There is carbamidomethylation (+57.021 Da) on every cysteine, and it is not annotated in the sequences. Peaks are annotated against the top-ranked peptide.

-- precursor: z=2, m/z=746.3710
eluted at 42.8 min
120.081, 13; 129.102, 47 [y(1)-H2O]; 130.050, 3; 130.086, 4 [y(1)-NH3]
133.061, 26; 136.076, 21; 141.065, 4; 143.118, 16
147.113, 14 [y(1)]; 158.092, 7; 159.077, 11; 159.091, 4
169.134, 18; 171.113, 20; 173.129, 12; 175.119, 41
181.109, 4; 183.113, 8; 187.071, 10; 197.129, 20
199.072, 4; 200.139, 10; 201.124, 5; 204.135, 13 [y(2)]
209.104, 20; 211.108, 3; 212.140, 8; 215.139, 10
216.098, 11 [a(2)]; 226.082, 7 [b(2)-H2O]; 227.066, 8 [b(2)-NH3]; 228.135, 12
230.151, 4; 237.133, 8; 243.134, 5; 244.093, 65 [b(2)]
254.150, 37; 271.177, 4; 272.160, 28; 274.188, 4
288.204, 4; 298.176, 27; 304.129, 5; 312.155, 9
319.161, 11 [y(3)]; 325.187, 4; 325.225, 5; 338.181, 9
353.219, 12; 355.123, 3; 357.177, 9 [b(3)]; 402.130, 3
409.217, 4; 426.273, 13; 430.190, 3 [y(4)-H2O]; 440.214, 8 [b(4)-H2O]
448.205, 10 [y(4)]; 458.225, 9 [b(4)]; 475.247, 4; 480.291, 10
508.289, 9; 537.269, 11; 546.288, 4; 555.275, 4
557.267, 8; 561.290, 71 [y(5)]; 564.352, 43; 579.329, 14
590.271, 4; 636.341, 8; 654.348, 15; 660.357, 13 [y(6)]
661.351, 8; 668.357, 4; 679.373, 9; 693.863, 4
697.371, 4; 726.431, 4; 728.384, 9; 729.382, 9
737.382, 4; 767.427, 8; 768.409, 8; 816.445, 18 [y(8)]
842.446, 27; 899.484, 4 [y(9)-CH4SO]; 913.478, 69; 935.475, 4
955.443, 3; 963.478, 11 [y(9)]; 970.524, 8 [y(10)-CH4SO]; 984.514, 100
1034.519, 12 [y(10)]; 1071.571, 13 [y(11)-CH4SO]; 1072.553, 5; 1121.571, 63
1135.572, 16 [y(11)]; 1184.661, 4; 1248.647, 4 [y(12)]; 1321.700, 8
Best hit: DQLTAM(+15.99)GVVLEDGK
Probability correct: 0.85
Lower-ranked matches: DQITAM(+15.99)GVVLEDGK, 0.15
Calculated monoisotopic mass: 1490.7287 Da; Precursor error: -0.8 ppm; Share of listed intensity explained: 29%; Bonds covered: 11 of 13; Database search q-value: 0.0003; Order not shown by the fragments: D1-Q2, G7-V8
Probable co-eluting peptide: VATVHAAYDYLLR (2+, m/z 746.40): 171.11 -> b(2), 175.12 -> y(1), 272.16 -> b(3), 288.20 -> y(2), 508.29 -> b(5), 564.35 -> y(4), 579.33 -> b(6), 679.37 -> y(5), 842.45 -> y(6), 913.48 -> y(7), 984.51 -> y(8), 1121.57 -> y(9)

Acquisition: Digestion was done with trypsin. Note that the data were acquired on Q Exactive Plus with HCD fragmentation.